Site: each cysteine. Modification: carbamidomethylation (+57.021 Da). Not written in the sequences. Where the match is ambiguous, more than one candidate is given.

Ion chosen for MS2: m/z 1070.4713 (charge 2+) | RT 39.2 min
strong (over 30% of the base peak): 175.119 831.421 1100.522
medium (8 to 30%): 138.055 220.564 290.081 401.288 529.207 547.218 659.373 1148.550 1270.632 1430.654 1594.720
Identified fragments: 1100.522 = y10 | 831.421 = y7 | 175.119 = y1 | 659.373 = y5 | 1270.632 = y12 | 529.207 = b4-18 | 290.081 = b2 | 1430.654 = y13 | 401.288 = y3 | 547.218 = b4
Best candidate: ECKEYCGIPGDGDEELLR
Est. probability: 0.99
Modified residues: only the fixed ones | Chemical formula: C88H138N24O34S2 | Calculated monoisotopic mass: 2138.9249 Da | Mass error: +1.5 ppm | Matched intensity: 84% | Bonds covered: 9 of 17 | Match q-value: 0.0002 | Stretches of unproven order: E1-C2, K3-E4, G7-I8, P9-D11, G12-D13

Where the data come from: Origin (species): Equus caballus. Sample conditions: material: synovial fluid; health: healthy; collection: post mortem, abattoir; extract: ProteoMiner low-abundance protein enrichment, on-bead tryptic digest. Proteins were digested with trypsin. Mass spectrometer: Q Exactive.